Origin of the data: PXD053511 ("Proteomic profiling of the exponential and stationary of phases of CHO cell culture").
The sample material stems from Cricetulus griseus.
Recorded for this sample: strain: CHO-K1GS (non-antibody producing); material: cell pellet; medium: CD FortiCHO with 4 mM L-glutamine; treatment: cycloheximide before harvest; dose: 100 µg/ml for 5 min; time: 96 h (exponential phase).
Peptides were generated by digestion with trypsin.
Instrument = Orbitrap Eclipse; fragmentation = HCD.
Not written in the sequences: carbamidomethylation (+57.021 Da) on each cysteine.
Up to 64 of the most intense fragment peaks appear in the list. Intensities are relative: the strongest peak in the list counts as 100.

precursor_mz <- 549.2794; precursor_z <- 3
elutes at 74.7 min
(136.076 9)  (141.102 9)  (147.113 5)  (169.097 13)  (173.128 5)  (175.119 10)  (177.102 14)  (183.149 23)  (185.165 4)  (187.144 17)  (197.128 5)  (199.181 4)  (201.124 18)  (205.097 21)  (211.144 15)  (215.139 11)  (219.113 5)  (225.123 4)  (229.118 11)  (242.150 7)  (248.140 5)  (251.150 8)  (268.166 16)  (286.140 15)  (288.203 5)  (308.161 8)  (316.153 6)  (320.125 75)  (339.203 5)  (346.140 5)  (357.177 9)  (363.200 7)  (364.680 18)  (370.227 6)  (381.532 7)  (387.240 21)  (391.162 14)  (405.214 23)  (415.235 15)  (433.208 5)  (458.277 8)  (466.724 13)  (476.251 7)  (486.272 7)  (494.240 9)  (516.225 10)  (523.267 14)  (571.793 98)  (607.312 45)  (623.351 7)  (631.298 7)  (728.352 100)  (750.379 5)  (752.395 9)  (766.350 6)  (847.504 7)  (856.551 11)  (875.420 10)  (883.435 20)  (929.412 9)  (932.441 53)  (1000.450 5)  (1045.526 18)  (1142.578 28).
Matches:
1. FGDIAPLGFPHMTSR (99%)
Monoisotopic mass: 1644.8082 Da
Error: +4.9 ppm
Bond coverage: 12 of 14
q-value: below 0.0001
Observed mass: 1644.816 Da
Residues whose order the peaks leave open: F1-G2, T13-S14
Labelled peaks:
(136.076 9)(unknown)  (141.102 9)(internal-AP-CO)  (147.113 5)(unknown)  (169.097 13)(internal-AP)  (173.128 5)(unknown)  (175.119 10)(y1)  (177.102 14)(a2)  (183.149 23)(internal-PL-CO)  (185.165 4)(unknown)  (187.144 17)(unknown)  (197.128 5)(unknown)  (199.181 4)(unknown)  (201.124 18)(internal-DI-CO)  (205.097 21)(b2)  (211.144 15)(internal-PL)  (215.139 11)(unknown)  (219.113 5)(unknown)  (225.123 4)(unknown)  (229.118 11)(internal-DI)  (242.150 7)(unknown)  (248.140 5)(unknown)  (251.150 8)(unknown)  (268.166 16)(internal-PLG)  (286.140 15)(internal-GDI)  (288.203 5)(unknown)  (308.161 8)(unknown)  (316.153 6)(y5++)  (320.125 75)(b3)  (339.203 5)(internal-APLG)  (346.140 5)(unknown)  (357.177 9)(internal-GDIA)  (363.200 7)(y3)  (364.680 18)(y6++)  (370.227 6)(unknown)  (381.532 7)(unknown)  (387.240 21)(unknown)  (391.162 14)(unknown)  (405.214 23)(a4)  (415.235 15)(internal-PLGF)  (433.208 5)(b4)  (458.277 8)(unknown)  (466.724 13)(y8++)  (476.251 7)(unknown)  (486.272 7)(unknown)  (494.240 9)(y4)  (516.225 10)(unknown)  (523.267 14)(y9++)  (571.793 98)(y10++)  (607.312 45)(y11++)  (623.351 7)(unknown)  (631.298 7)(y5)  (728.352 100)(y6)  (750.379 5)(unknown)  (752.395 9)(unknown)  (766.350 6)(unknown)  (847.504 7)(unknown)  (856.551 11)(unknown)  (875.420 10)(y7)  (883.435 20)(unknown)  (929.412 9)(unknown)  (932.441 53)(y8)  (1000.450 5)(unknown)  (1045.526 18)(y9)  (1142.578 28)(y10).